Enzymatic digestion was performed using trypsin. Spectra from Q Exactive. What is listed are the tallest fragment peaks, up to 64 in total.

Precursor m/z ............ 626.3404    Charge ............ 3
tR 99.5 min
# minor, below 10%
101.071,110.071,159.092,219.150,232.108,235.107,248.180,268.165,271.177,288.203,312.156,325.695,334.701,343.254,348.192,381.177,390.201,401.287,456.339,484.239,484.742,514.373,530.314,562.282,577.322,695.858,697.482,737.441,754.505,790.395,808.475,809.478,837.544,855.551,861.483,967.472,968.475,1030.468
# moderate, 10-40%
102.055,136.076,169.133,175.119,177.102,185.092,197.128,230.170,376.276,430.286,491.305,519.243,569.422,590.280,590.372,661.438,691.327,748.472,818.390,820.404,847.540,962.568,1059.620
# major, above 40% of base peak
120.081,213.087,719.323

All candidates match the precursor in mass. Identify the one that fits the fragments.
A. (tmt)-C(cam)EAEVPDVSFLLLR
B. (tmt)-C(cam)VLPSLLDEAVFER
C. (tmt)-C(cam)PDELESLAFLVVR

A, i.e. (tmt)-C(cam)EAEVPDVSFLLLR. The b and y ion matches total 16 for A, 2 for B and 2 for C.

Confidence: 99%
Explained peaks: 175.119 y1 +R; 288.203 y2 +L; 401.287 y3 +L; 514.373 y4 +L; 661.438 y5 +F; 748.472 y6 +S; 847.540 y7 +V; 962.568 y8 +D; 1059.620 y9 +P; 530.314 y9++; 390.201 b1 +(tmt)-C(cam); 519.243 b2 +E; 590.280 b3 +A; 719.323 b4 +E; 818.390 b5 +V; 1030.468 b7 +PD; 271.177 y2-NH3; 562.282 a3; 691.327 a4; 790.395 a5; 169.133 internal VP-CO; 185.092 internal PD-CO; 197.128 internal VP; 213.087 internal PD; 235.107 internal SF; 312.156 internal VPD; 348.192 internal SFL; 102.055 Imm-E; 120.081 Imm-F; 230.170 cleaved tag
Likely co-fragmented peptide: (tmt)-TVM(ox)ENFVAFVDK(tmt)/3 at m/z 625.34, with 376.276 y1; 430.286 b2; 491.305 y2; 577.322 b3; 590.372 y3; 737.441 y4; 808.475 y5; 820.404 b5; 967.472 b6